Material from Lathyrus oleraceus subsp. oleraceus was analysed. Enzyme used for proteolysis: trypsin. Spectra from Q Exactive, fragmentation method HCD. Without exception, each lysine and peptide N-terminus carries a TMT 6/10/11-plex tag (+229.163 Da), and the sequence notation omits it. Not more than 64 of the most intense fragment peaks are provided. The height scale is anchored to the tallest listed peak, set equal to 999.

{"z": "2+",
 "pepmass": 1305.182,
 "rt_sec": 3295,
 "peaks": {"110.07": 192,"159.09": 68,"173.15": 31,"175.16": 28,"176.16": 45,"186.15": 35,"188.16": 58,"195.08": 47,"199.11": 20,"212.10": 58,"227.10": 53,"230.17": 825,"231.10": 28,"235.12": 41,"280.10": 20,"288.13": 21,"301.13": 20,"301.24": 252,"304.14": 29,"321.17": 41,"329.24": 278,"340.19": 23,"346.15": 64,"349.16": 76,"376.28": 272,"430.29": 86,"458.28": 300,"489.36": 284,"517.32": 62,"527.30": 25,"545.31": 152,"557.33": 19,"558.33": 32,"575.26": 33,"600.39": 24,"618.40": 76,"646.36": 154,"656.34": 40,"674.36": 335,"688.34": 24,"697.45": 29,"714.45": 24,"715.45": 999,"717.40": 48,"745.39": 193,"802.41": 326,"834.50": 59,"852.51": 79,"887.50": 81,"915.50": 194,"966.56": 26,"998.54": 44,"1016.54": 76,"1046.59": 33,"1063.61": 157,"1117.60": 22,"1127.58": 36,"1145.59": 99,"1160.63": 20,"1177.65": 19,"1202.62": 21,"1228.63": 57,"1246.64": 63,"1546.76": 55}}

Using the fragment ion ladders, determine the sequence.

Precursor (2+) at m/z 1305.182: neutral mass 2608.349 Da.

Stepping through the y ions from the C-terminus, beginning from water plus a proton (19.018):
y1 376.28: +357.26 = K(+229.16)
y2 489.36: +113.08 = L/I
y3 618.40: +129.04 = E
y4 715.45: +97.05 = P
y5 852.51: +137.06 = H
y6 966.56: +114.05 = N
y7 1063.61: +97.05 = P
y8 1177.65: +114.04 = N
Taking the last y ion from MH+ leaves 1431.71 = unidentified residues

b series, read from the N-terminus, starting from a proton (1.007):
b1 329.24: +328.23 = V with the terminal +229.16
b2 458.28: +129.04 = E
b3 545.31: +87.03 = S
b4 674.36: +129.05 = E
b5 745.39: +71.03 = A
b6 802.41: +57.02 = G
b7 915.50: +113.09 = L/I
b8 1016.54: +101.04 = T
b9 1145.59: +129.05 = E
b10 1246.64: +101.05 = T
b12 1546.76: +300.12 = perhaps H + Y, or N + W (order unknown)

Joining the ladders at b 1246.64 and y 1177.65: 186.07 = W

The matching sequence is VESEAGLTETWNPNHPELK, which has a calculated mass of 2608.354 Da. The steps do not tell L from I, so the letters chosen there are not shown by the ladders.

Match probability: 99%
Peak annotations: 110.07 [H immonium], 159.09 [W immonium], 199.11 [int PE-CO], 212.10 [int NP], 227.10 [int PE], 230.17 [tag ion], 231.10 [int TE], 235.12 [int HP], 288.13 [int TW], 301.13 [int WN], 301.24 [a1], 329.24 [b1], 340.19 [int PEL], 349.16 [int PNH], 376.28 [y1], 430.29 [a2], 458.28 [b2], 489.36 [y2], 517.32 [a3], 527.30 [b3-H2O], 545.31 [b3], 575.26 [int PNHPE], 600.39 [y3-H2O], 618.40 [y3], 646.36 [a4], 656.34 [b4-H2O], 674.36 [b4], 688.34 [int PNHPEL], 697.45 [y4-H2O], 715.45 [y4], 717.40 [a5], 745.39 [b5], 802.41 [b6], 834.50 [y5-H2O], 852.51 [y5], 887.50 [a7], 915.50 [b7], 966.56 [y6], 998.54 [b8-H2O], 1016.54 [b8], 1046.59 [y7-NH3], 1063.61 [y7], 1117.60 [a9], 1127.58 [b9-H2O], 1145.59 [b9], 1160.63 [y8-NH3], 1177.65 [y8], 1228.63 [b10-H2O], 1246.64 [b10], 1546.76 [b12]